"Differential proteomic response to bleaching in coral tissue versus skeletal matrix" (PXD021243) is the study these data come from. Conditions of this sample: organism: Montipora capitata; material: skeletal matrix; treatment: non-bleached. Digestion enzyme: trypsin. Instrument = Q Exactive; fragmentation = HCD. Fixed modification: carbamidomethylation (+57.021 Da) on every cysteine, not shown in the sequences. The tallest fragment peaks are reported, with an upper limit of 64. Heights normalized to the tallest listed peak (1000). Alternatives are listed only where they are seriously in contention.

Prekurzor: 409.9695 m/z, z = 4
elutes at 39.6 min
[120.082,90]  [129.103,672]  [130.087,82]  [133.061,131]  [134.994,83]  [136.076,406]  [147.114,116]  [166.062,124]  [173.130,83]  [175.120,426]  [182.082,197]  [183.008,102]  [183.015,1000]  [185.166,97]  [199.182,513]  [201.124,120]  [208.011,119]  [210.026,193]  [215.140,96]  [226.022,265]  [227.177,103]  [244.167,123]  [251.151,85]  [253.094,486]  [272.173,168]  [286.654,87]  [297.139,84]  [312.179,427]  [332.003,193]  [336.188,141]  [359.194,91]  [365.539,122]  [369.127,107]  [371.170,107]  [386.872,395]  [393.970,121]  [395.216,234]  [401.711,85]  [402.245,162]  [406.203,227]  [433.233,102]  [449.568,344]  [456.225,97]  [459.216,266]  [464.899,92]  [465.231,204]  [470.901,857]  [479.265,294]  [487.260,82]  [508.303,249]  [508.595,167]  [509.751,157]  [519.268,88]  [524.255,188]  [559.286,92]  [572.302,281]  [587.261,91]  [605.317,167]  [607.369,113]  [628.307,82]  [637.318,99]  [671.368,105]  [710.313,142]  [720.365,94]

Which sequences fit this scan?
LIHDTKEEVLM[Oxidation]HR
Estimated confidence: 99%

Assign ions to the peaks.
y1 175.120
a2 199.182
b2 227.177
y4^2+ 286.654
y2 312.179
y5^2+ 336.188
int TKE 359.194
y9^3+ 386.872
precursor-64^4+ 393.970
y3-64 395.216
y7-64^2+ 433.233
y7-18^2+ 456.225
y3 459.216
y7^2+ 465.231
y11^3+ 470.901
b4 479.265
y4-64 508.303
y12^3+ 508.595
y4 572.302
y10-64^2+ 605.317
y5-64 607.369
y10-18^2+ 628.307
y10^2+ 637.318
y5 671.368

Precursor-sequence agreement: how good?
Expected m/z 409.9673; deviation +5.3 ppm.

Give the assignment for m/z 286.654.
Ion: y4^2+. m/z: 286.654. Corresponds to the last 4 residues (LMHR), charge 2+.

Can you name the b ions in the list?
b2 and b4.

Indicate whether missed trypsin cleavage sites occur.
The sequence shows 1: after K6.